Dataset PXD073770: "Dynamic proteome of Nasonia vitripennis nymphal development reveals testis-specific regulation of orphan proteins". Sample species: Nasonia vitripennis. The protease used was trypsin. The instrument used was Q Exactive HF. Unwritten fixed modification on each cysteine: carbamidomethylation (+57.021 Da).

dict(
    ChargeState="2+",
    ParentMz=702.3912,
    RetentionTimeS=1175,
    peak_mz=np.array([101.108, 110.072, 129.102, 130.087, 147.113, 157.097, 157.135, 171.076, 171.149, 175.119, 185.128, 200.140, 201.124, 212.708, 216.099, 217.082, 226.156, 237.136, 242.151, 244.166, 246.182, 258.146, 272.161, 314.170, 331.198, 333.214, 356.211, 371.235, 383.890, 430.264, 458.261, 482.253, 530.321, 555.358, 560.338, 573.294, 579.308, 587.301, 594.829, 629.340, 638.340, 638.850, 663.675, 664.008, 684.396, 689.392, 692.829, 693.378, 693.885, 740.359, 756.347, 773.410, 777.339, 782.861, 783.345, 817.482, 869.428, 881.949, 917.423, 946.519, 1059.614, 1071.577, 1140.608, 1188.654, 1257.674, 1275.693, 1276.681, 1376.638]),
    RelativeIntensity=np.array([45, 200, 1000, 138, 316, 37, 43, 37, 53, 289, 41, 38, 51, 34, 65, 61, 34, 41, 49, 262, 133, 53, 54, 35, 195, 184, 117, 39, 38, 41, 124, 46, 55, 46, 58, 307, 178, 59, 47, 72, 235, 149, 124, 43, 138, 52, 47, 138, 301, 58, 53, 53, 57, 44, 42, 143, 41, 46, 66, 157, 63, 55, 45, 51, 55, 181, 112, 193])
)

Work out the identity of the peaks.
y1 at 147.11 | y2 at 246.18 | y3 at 333.21 | y5 at 560.34 | y6 at 689.39 | y7 at 817.48 | y8 at 946.52 | y9 at 1059.61 | y10 at 1188.65 | y10^2 at 594.83 | y11 at 1275.69 | y11^2 at 638.34 | b4 at 458.26 | b5 at 587.30 | b9 at 1071.58 | b11 at 1257.67 | b11^2 at 629.34 | y1-H2O at 129.10 | y1-NH3 at 130.09 | b10-H2O at 1140.61 | a1 at 101.11 | a4 at 430.26 | precursor-H2O^2 at 693.38 | precursor-NH3^2 at 693.89

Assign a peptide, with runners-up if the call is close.
KSELEKENISVK (0.99)

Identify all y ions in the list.
y1, y2, y3, y5, y6, y7, y8, y9, y10 and y11.

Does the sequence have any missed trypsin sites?
Yes: after K1 and K6 (2 in all).